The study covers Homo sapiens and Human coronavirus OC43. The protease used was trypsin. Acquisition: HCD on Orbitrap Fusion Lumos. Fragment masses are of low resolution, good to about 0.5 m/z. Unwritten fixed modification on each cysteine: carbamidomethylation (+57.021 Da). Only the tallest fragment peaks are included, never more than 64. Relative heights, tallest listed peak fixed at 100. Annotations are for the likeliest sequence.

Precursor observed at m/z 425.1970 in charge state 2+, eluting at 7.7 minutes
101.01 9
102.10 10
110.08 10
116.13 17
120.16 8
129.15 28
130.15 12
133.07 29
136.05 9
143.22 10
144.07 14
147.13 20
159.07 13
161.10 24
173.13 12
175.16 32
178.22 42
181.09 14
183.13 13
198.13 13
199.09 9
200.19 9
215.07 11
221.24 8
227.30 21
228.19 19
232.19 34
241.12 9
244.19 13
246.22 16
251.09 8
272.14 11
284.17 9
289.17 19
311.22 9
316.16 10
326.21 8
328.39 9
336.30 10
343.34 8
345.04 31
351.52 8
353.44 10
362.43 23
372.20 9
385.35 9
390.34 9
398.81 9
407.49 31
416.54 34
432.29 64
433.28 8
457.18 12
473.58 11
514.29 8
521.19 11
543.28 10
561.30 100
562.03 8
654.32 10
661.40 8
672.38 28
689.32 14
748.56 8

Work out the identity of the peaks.
133.07,a1+
175.16,y1+
232.19,y2+
272.14,b2-NH3+
289.17,b2+
416.54,precursor-H2O++
432.29,y4+
433.28,y4+ iso1
543.28,y5-H2O+
561.30,y5+
672.38,y6-NH3+
689.32,y6+

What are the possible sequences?
CQESLGR
Certainty: 99%

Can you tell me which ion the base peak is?
The peak at m/z 561.30 is assigned to y5+, which represents the last 5 residues (ESLGR), charge 1+.

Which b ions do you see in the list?
b2.

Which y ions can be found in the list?
y1, y2, y4, y5 and y6.